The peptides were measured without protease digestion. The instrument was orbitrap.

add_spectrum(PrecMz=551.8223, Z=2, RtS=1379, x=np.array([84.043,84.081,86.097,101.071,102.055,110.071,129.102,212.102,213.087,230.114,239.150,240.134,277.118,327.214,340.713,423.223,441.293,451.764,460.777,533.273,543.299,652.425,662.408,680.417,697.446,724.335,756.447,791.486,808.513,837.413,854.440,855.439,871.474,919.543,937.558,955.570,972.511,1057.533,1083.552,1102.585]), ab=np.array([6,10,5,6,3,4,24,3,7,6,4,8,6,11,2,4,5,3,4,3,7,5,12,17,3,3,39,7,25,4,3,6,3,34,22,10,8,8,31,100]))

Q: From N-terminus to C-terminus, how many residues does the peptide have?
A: Residues: 9.

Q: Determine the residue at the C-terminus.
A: Phenylalanine, symbol F.

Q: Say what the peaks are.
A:
- 423.223: y_3 +KEF
- 327.214: b_3 +RVA
- 680.417: b_6 +PKQ
- 340.713: b_6²⁺
- 808.513: b_7 +K
- 937.558: b_8 +E
- 277.118: y_2-H2O
- 533.273: y_4-H2O
- 239.150: b_2-NH3
- 662.408: b_6-H2O
- 791.486: b_7-NH3
- 919.543: b_8-H2O
- 652.425: a_6
- 84.043: immonium E-H2O
- 84.081: immonium K-NH3
- 101.071: immonium Q
- 102.055: immonium E

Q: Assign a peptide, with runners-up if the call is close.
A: RVAPKQKEF (99%)

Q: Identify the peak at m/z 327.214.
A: m/z 327.214 is due to b_3, that is, the first 3 residues (RVA), charge 1+.

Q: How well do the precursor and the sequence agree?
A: Computed m/z 551.8220, giving +0.5 ppm error.

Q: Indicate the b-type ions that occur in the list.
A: b3, b6, b7 and b8.

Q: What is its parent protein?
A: Endoplasmic reticulum transmembrane helix translocase (ATP13A1, Q9HD20), residues 839 to 847.